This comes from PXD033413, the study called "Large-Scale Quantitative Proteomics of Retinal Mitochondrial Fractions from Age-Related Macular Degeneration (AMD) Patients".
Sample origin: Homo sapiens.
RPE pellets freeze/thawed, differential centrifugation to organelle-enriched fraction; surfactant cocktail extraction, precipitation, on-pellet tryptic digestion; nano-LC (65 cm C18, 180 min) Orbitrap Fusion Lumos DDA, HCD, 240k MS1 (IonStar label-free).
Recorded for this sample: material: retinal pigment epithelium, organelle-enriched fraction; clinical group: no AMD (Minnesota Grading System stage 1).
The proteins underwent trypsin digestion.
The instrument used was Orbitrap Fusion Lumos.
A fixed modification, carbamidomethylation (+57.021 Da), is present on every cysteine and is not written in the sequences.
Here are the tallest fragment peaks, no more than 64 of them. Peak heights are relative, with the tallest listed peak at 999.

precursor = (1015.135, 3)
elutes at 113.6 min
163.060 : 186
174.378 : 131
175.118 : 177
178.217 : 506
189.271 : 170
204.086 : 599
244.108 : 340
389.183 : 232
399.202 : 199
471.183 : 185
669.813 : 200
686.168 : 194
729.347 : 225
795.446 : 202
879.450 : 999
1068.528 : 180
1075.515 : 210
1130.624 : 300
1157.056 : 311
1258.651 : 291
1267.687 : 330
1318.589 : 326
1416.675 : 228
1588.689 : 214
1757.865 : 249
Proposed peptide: GWMNEIYNYDPETYHATLTHSVFVR (probable)
Mods: none
Formula: C139H195N35O41S
Calculated monoisotopic mass: 3042.3970 Da
Cleavages seen: 7 of 24
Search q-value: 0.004
From protein: Testis-expressed protein 2 (TEX2, Q8IWB9)
Location: 549-573
Species: Homo sapiens
Precursor neutral mass: 3042.383 Da
Stretches of unproven order: G1-W2, M3-I6, N8-D10, P11-Y14, A16-V24
Peak identities:
163.060 : 186 (unknown)
174.378 : 131 (unknown)
175.118 : 177 (y1)
178.217 : 506 (unknown)
189.271 : 170 (unknown)
204.086 : 599 (unknown)
244.108 : 340 (b2)
389.183 : 232 (unknown)
399.202 : 199 (unknown)
471.183 : 185 (b4-H2O)
669.813 : 200 (unknown)
686.168 : 194 (unknown)
729.347 : 225 (unknown)
795.446 : 202 (unknown)
879.450 : 999 (y15 2+)
1068.528 : 180 (unknown)
1075.515 : 210 (y18 2+)
1130.624 : 300 (y10)
1157.056 : 311 (y19 2+)
1258.651 : 291 (unknown)
1267.687 : 330 (y11)
1318.589 : 326 (unknown)
1416.675 : 228 (unknown)
1588.689 : 214 (unknown)
1757.865 : 249 (y15)